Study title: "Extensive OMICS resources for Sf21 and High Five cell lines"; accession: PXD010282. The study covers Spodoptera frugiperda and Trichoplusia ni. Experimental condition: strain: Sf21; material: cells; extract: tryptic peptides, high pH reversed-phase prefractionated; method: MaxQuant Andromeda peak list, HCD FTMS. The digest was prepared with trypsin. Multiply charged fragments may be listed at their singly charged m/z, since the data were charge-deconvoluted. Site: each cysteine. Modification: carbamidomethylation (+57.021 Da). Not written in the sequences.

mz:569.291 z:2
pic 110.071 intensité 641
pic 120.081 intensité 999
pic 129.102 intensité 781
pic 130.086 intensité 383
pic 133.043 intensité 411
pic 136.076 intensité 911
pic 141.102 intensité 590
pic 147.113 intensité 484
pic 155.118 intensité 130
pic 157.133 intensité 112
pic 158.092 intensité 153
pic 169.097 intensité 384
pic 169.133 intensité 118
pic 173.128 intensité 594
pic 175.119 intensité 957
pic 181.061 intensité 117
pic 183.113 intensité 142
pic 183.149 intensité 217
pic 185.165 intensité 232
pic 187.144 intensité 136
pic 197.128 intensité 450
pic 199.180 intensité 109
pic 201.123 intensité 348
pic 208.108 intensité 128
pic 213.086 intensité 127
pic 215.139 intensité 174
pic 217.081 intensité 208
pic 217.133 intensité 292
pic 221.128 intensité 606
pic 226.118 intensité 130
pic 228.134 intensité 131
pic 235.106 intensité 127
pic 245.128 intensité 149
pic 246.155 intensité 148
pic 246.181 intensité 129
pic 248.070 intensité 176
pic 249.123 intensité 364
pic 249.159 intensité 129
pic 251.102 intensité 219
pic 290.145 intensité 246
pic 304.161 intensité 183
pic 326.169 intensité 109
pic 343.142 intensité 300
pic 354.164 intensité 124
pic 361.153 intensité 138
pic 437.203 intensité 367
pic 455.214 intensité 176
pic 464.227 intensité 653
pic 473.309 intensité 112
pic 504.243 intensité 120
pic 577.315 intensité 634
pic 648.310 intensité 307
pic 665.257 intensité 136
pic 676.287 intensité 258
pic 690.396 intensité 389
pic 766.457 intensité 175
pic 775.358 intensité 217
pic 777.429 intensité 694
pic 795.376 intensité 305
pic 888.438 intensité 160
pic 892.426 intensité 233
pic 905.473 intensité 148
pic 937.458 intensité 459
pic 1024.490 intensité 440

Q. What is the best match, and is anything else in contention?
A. LSCSLLGTMR
Posterior probability: 0.99

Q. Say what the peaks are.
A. 175.119 y1, 777.429 y7, 464.227 y4, 577.315 y5, 173.128 a2, 937.458 y8, 1024.490 y9, 133.043 C(cam) immonium, 690.396 y6, 201.123 b2, 343.142 b3-H2O, 158.092 y1-NH3, 183.113 b2-H2O, 361.153 b3

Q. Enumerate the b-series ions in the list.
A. b2 and b3.

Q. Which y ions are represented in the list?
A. y1, y4, y5, y6, y7, y8 and y9.